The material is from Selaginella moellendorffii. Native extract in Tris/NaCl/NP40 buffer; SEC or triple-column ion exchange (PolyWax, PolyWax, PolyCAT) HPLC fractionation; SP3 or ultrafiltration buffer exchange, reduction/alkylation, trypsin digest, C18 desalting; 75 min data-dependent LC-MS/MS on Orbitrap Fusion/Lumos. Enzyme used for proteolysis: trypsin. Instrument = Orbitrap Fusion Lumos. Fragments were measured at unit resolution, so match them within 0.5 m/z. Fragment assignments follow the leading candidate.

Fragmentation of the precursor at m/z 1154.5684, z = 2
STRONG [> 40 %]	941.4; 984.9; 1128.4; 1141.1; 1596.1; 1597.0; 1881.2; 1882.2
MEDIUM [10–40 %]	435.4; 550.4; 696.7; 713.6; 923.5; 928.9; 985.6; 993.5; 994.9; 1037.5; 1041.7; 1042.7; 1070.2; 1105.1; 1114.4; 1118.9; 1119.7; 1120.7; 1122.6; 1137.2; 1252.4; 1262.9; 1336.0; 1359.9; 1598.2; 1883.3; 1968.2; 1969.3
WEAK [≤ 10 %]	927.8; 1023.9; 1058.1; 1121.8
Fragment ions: y3 435.4; y4 550.4; b7-NH3 696.7; y5 or b7 713.6; y7 927.8; y15^2+ 941.4; y16^2+ 984.9; b10 1120.7; y10 1336.0; y12 or b14 1596.1; y15 1881.2; y15 isotope 1882.2; y16 1968.2; y16 isotope 1969.3
Candidate: NLLSPSTPYFFNTLYDPYR
Chance of being right: 99%
Mods: none | Theoretical neutral mass: 2307.1212 Da | Share of listed intensity explained: 51% | Bonds covered: 7 of 18 | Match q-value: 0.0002 | Observed mass: 2307.122 Da